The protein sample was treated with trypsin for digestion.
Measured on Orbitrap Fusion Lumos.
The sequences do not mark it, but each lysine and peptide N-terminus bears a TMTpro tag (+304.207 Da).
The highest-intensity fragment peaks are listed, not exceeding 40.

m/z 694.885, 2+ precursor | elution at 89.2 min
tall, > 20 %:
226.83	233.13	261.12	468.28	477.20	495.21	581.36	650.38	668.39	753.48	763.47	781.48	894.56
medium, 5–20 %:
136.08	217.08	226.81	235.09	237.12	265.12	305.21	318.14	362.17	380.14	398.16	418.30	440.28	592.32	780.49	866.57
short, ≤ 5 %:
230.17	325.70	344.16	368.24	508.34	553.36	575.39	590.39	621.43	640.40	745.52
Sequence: YLSLLPYTD
Assignment confidence: confident, 99%
Mods: only the fixed ones | Formula: C60[13C]7H102N10[15N]2O19 | Monoisotopic mass: 1387.7560 Da | Bonds covered: 7 of 8 | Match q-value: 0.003 | Cleavage: one end was not made by the enzyme
Annotation:
| m/z | ion |
|---|---|
| 136.08 | imm. Y |
| 217.08 | y2-18 |
| 233.13 | int. PY-28 |
| 235.09 | y2 |
| 237.12 | int. YT-28 |
| 261.12 | int. PY |
| 265.12 | int. YT |
| 305.21 | tag ion |
| 344.16 | int. PYT-18 |
| 362.17 | int. PYT |
| 380.14 | y3-18 |
| 398.16 | y3 |
| 440.28 | a1 |
| 468.28 | b1 |
| 477.20 | y4-18 |
| 495.21 | y4 |
| 553.36 | a2 |
| 581.36 | b2 |
| 640.40 | a3 |
| 650.38 | b3-18 |
| 668.39 | b3 |
| 753.48 | a4 |
| 763.47 | b4-18 |
| 781.48 | b4 |
| 866.57 | a5 |
| 894.56 | b5 |